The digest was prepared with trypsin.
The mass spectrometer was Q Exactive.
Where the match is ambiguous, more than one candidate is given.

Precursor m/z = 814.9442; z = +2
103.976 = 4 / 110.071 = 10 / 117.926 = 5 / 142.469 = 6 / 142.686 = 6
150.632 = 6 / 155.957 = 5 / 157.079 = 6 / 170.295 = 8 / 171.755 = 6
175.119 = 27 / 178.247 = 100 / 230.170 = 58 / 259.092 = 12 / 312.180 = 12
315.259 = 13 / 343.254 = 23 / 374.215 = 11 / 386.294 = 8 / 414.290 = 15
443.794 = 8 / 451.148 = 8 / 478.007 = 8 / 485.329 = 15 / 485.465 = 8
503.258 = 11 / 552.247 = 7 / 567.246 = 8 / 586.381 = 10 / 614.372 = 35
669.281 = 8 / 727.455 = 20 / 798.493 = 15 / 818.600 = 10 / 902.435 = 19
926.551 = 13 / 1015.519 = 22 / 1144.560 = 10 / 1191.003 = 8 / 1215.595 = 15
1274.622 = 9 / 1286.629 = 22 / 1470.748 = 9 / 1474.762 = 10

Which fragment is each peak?
175.119 -> y1 +R, 374.215 -> y3 +QA, 503.258 -> y4 +E, 902.435 -> y8, 1015.519 -> y9 +I, 1144.560 -> y10 +E, 1215.595 -> y11 +A, 1286.629 -> y12 +A, 343.254 -> b1 +(+229.16)-I, 414.290 -> b2 +A, 485.329 -> b3 +A, 614.372 -> b4 +E, 727.455 -> b5 +I, 798.493 -> b6 +A, 926.551 -> b7 +Q, 315.259 -> a1, 386.294 -> a2, 259.092 -> int(EE), 230.170 -> intact tag

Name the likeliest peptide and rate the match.
- (+229.16)-IAAEIAQAEEQAR (99%)

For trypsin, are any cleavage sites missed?
Count: 0.

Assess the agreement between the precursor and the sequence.
Error +0.4 ppm vs. calculated m/z 814.9439.

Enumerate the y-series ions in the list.
y1, y3, y4, y8, y9, y10, y11 and y12.